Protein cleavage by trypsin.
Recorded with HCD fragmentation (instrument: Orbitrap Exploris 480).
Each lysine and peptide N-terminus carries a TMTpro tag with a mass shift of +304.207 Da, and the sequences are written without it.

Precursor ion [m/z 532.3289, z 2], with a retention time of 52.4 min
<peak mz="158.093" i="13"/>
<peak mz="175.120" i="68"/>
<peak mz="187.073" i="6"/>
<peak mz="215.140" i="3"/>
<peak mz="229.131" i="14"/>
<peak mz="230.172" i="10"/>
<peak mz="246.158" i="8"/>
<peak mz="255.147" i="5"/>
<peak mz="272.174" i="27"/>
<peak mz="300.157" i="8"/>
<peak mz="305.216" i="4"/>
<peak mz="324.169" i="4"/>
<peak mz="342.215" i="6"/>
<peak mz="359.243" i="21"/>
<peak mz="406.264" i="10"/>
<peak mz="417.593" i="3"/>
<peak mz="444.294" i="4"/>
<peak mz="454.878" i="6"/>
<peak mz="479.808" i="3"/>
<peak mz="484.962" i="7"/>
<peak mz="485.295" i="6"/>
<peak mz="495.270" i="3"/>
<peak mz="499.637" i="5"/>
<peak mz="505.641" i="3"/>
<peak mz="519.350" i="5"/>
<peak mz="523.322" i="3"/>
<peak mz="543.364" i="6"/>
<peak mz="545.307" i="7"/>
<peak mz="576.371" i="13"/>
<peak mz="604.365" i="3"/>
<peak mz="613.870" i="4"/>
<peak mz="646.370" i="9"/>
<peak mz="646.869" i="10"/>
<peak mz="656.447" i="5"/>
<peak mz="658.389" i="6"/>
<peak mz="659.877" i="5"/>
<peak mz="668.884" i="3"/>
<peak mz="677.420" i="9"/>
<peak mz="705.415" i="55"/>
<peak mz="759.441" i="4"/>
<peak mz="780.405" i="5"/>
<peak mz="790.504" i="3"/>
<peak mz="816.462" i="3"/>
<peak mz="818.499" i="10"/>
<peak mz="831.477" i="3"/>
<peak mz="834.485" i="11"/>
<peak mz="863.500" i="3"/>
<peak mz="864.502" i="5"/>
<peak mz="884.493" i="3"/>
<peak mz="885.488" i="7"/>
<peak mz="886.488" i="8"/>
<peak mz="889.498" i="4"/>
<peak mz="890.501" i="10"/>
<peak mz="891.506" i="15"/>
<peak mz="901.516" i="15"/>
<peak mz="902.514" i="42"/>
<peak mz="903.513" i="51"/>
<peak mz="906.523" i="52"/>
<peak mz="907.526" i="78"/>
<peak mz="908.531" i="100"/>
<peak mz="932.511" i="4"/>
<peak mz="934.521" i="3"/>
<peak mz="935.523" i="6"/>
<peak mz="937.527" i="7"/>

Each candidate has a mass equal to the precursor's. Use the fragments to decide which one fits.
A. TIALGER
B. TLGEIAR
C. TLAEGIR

(B)
b and y ions matched to peaks: 5 for A, 10 for B and 5 for C.

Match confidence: confident
What each peak is: 175.120 y1; 246.158 y2; 359.243 y3; 545.307 y5; 658.389 y6; 406.264 b1; 519.350 b2; 576.371 b3; 705.415 b4; 818.499 b5; 158.093 y1-NH3; 229.131 y2-NH3; 342.215 y3-NH3; 677.420 a4; 790.504 a5; 523.322 precursor-H2O^2; 300.157 internal LGE; 305.216 whole tag